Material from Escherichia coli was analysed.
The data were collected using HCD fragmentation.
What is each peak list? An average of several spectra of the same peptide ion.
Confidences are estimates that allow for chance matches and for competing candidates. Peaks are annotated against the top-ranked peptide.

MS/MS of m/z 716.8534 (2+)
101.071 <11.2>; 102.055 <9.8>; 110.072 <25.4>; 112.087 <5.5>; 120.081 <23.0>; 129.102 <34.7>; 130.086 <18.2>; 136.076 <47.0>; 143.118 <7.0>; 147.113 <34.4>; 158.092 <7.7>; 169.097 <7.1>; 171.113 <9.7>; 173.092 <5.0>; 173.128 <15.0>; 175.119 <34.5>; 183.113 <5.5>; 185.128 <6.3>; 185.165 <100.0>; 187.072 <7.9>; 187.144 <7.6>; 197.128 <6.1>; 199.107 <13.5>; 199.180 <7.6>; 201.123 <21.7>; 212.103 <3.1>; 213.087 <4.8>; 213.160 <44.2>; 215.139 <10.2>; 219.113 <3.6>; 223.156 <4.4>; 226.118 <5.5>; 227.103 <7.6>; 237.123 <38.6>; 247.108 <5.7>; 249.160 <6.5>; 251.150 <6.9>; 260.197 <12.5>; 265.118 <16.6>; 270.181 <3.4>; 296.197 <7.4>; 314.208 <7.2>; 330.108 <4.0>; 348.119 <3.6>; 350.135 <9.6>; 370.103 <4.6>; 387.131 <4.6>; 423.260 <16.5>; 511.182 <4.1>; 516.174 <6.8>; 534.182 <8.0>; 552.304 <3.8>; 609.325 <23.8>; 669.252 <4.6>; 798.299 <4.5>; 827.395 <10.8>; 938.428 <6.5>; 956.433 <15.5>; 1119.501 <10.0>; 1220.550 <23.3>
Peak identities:
ion	m/z
y1	147.113
y2	260.197
y3	423.260
y4	552.304
y5	609.325
y6	827.395
y7	956.433
y8	1119.501
y9	1220.550
b2	213.160
b3	314.208
y1-H2O	129.102
y1-NH3	130.086
y7-H2O	938.428
b3-H2O	296.197
a2	185.165
int(VT-CO)	173.128
int(VT-H2O)	183.113
int(GE)	187.072
int(VT)	201.123
int(TY-CO)	237.123
int(TY-H2O)	247.108
int(TY)	265.118
int(EW[Dioxidation]-H2O)	330.108
int(EW[Dioxidation])	348.119
int(GEY)	350.135
int(YEW[Dioxidation])	511.182
int(EW[Dioxidation]GE)	534.182
E immonium	102.055
Y immonium	136.076
Candidate: IVTYEW[Dioxidation]GEYLK, probability 0.99
PTMs: dioxidation on W6; Calculated monoisotopic mass: 1431.6922 Da; Matched intensity: 69%; Backbone bonds with an ion: 9 of 10; Protein match: Dipeptide-binding protein (dppA, P23847); Order not shown by the fragments: I1-V2